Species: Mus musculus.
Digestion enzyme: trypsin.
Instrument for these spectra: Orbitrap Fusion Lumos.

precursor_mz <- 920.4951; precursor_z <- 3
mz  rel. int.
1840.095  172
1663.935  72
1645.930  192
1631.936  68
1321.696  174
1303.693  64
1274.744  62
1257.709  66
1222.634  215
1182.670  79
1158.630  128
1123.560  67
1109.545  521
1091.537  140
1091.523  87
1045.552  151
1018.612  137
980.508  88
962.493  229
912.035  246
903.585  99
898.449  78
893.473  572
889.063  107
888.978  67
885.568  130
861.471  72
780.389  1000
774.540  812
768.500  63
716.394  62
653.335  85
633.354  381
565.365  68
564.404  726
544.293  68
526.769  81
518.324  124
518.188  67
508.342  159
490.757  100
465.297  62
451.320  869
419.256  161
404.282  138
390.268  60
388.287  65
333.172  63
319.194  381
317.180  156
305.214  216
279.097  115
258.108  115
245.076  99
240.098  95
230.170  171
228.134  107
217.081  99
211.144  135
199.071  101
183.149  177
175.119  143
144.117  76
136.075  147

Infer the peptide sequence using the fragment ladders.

Precursor m/z 920.4951, charge 3+, neutral mass 2758.463 Da.

The y ions, taken from the C-terminus, build up from water plus a proton (19.018):
y1 451.320: +432.302 = K(+304.21)
y2 564.404: +113.084 = L/I
y4 774.540: +210.136 = a gap that may be L/I + P (this step gives no order)
y5 903.585: +129.045 = E
y6 1018.612: +115.027 = D
From the last y ion to the intact peptide (MH+): 1740.86 = residues not identified by this step

b-ion ladder, read starting at the N-terminus, from a single proton (1.007):
b1 419.256: +418.249 = N with the terminal +304.21
b2 518.324: +99.068 = V
b3 633.354: +115.030 = D
b4 780.389: +147.035 = M(+15.99)
b5 893.473: +113.084 = L/I
b6 980.508: +87.035 = S
b7 1109.545: +129.037 = E
b8 1222.634: +113.089 = L/I
b9 1321.696: +99.062 = V

Between the cleavages of b 1321.696 and y 1018.612, by the precursor mass: 420.17 = residues not identified by this step

Reading, N- to C-terminus: (tmtpro)-NVDM(ox)LSELV[420.17]DE[210.136]LK(tmtpro) (unresolved stretches are given as masses). Leu and Ile weigh the same, so both are written L.

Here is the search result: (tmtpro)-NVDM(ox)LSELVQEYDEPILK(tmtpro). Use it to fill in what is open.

- QEY: calculated 420.164, observed 420.17
- PI: calculated 210.137, observed 210.136
The peptide's calculated mass is 2758.460 Da.

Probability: 0.99
Annotation: y1 = 451.320, y2 = 564.404, y4 = 774.540, y5 = 903.585, y6 = 1018.612, b1 = 419.256, b2 = 518.324, b3 = 633.354, b4 = 780.389, b5 = 893.473, b6 = 980.508, b7 = 1109.545, b8 = 1222.634, b9 = 1321.696, y5-18 = 885.568, b4-64 = 716.394, b6-18 = 962.493, b7-64 = 1045.552, b7-18 = 1091.537, b8-64 = 1158.630, b9-64 = 1257.709, b9-18 = 1303.693, int(PI-28) = 183.149, int(SE-18) = 199.071, int(PI) = 211.144, int(SE) = 217.081, int(VQ) = 228.134, int(QE-18) = 240.098, int(DE) = 245.076, int(QE) = 258.108, int(YD) = 279.097, imm(Y) = 136.075, cleaved tag = 305.214